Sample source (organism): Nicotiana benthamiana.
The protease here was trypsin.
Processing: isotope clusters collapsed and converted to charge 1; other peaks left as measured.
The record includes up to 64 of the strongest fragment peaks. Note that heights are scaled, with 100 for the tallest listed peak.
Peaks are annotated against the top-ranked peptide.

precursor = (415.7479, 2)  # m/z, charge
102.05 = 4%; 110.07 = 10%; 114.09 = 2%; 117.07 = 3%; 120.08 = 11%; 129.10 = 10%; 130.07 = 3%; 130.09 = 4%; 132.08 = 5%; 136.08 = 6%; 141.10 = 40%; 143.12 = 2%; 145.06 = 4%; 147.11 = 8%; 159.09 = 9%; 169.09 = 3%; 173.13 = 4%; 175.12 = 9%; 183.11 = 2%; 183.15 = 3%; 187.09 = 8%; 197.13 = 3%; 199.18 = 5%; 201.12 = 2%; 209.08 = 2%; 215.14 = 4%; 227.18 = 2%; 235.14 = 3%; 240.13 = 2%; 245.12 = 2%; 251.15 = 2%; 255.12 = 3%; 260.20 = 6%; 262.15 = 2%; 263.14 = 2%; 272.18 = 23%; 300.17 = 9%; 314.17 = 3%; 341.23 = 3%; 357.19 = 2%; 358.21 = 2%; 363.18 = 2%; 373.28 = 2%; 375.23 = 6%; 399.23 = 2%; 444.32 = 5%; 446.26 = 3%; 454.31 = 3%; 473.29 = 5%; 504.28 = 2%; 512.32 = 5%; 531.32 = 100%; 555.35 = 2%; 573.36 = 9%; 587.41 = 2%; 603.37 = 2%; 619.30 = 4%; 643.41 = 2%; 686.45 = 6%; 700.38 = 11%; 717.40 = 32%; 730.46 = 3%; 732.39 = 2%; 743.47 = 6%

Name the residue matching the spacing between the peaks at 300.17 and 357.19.
Gap: 57.02 | Match: glycine (G) | Residue mass: 57.02

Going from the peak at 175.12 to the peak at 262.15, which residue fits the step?
The observed gap, 87.03, agrees with the residue mass of serine (S), 87.03.

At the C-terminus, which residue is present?
Arginine (R).

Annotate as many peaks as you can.
175.12 is y1; 262.15 is y2; 375.23 is y3; 531.32 is y5; 717.40 is y6; 300.17 is b2; 357.19 is b3; 245.12 is y2-17; 358.21 is y3-17; 700.38 is y6-17; 272.18 is a2; 173.13 is int. LS-28; 183.11 is int. LS-18; 201.12 is int. LS; 159.09 is imm W

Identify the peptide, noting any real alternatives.
LWGVLSR - fairly confident, 95%

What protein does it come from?
Nuclear pore complex protein NUP160 homolog isoform X1 (LOC104225265, A0A1U7WDK3, Nicotiana sylvestris), residues 209 to 215; the same sequence is also encoded elsewhere (other genes: 4).

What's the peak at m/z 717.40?
That's y6 at m/z 717.40, in other words the last 6 residues (WGVLSR), charge 1+.